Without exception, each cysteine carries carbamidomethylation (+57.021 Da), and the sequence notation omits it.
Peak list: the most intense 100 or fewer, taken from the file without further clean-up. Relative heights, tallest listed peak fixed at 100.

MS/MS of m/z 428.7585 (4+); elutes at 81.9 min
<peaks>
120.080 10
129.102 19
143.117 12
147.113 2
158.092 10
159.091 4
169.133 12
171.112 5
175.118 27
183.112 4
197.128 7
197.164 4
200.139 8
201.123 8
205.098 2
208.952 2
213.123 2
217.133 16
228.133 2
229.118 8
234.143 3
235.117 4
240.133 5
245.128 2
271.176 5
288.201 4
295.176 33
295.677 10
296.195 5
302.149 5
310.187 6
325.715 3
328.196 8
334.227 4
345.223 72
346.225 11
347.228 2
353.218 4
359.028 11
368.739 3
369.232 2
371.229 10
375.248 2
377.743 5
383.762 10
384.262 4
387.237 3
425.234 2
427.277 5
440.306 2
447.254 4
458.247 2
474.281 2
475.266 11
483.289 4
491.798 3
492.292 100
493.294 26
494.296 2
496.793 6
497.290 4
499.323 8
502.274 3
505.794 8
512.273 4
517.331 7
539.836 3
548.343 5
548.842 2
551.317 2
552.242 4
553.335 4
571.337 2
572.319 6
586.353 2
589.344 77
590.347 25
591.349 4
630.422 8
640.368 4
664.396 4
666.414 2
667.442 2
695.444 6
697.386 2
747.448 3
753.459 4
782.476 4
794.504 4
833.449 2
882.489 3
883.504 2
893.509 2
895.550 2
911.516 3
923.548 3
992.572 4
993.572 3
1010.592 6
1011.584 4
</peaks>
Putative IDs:
1) KLEKPVVESLPFGLR (99%)
Mods: none
Molecular formula: C80H134N20O21
Calculated monoisotopic mass: 1711.0032 Da
Mass error: +1.0 ppm
Cleavages seen: 11 of 14
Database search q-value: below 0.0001
Order not fixed by the main ion series: K1-E3, P5-V6
Interpreted peaks: 120.08 -> immonium F, 143.12 -> internal-GL-CO, 158.09 -> y_1-NH3, 169.13 -> internal-PV-CO, 171.11 -> internal-GL, 175.12 -> y_1, 183.11 -> internal-SL-H2O, 197.13 -> internal-PV, 201.12 -> internal-SL, 205.10 -> internal-FG, 217.13 -> internal-PF-CO, 229.12 -> internal-VE, 245.13 -> internal-PF, 271.18 -> y_2-NH3, 288.20 -> y_2, 295.18 -> y_5^2, 295.68 -> y_5^2+i, 296.20 -> internal-PVV, 302.15 -> internal-PFG, 328.20 -> y_3-NH3, 345.22 -> y_3, 346.23 -> y_3+i, 347.23 -> y_3+2i, 353.22 -> b_3-H2O, 371.23 -> b_3, 474.28 -> y_4-H2O, 475.27 -> y_4-NH3, 492.29 -> y_4, 493.29 -> y_4+i, 494.30 -> y_4+2i, 496.79 -> b_9-H2O^2, 499.32 -> b_4, 505.79 -> b_9^2, 512.27 -> internal-PVVES, 553.34 -> b_10-H2O^2, 571.34 -> prec^3, 572.32 -> y_5-NH3, 589.34 -> y_5, 590.35 -> y_5+i, 591.35 -> y_5+2i, 695.44 -> b_6, 794.50 -> b_7, 923.55 -> b_8, 992.57 -> b_9-H2O, 993.57 -> b_9-H2O+i, 1010.59 -> b_9

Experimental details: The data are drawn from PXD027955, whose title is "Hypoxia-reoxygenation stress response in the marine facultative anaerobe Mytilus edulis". The sample derives from Mytilus edulis. Enzymatic digestion was performed using trypsin. Recorded on Q Exactive.